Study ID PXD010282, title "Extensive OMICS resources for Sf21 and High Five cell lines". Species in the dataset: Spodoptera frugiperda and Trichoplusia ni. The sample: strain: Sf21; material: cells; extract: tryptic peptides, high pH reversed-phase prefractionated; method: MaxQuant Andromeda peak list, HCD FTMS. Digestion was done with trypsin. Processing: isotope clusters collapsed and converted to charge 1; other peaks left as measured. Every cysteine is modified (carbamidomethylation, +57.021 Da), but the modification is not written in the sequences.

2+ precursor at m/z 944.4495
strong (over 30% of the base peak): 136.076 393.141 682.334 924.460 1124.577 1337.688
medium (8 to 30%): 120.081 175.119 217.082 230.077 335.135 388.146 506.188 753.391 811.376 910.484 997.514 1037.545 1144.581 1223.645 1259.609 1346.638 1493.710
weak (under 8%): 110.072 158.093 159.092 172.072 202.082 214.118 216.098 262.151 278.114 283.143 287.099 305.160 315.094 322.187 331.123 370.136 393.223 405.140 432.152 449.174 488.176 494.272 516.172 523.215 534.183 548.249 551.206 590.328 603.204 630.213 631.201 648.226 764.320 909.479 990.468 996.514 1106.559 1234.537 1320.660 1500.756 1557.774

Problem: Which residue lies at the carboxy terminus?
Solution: Arginine, symbol R.

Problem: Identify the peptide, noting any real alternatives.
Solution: TDNGYNVSIIEGMTAFR
Confidence: high

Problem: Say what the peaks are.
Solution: 175.119 [y1] | 322.187 [y2] | 393.223 [y3] | 494.272 [y4] | 682.334 [y6] | 811.376 [y7] | 924.460 [y8] | 1037.545 [y9] | 1124.577 [y10] | 1223.645 [y11] | 1337.688 [y12] | 1500.756 [y13] | 1557.774 [y14] | 217.082 [b2] | 331.123 [b3] | 388.146 [b4] | 551.206 [b5] | 764.320 [b7] | 158.093 [y1-NH3] | 305.160 [y2-NH3] | 1106.559 [y10-H2O] | 1320.660 [y12-NH3] | 370.136 [b4-H2O] | 534.183 [b5-NH3] | 648.226 [b6-NH3] | 523.215 [a5] | 172.072 [int. NG] | 202.082 [int. DN-CO] | 214.118 [int. NV] | 230.077 [int. DN] | 278.114 [int. YN] | 287.099 [int. DNG] | 335.135 [int. NGY] | 120.081 [imm F] | 136.076 [imm Y]

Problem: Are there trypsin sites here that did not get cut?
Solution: The peptide contains none.

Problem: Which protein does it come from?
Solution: Citron rho-interacting kinase isoform X1 (LOC118274719, A0A9R0DCT7, Spodoptera frugiperda), residues 1737 to 1753; it is shared, with other genes numbering 1.

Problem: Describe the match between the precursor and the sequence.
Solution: Theory gives m/z 944.4489; the error is then +0.6 ppm.

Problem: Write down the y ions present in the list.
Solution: y1, y2, y3, y4, y6, y7, y8, y9, y10, y11, y12, y13 and y14.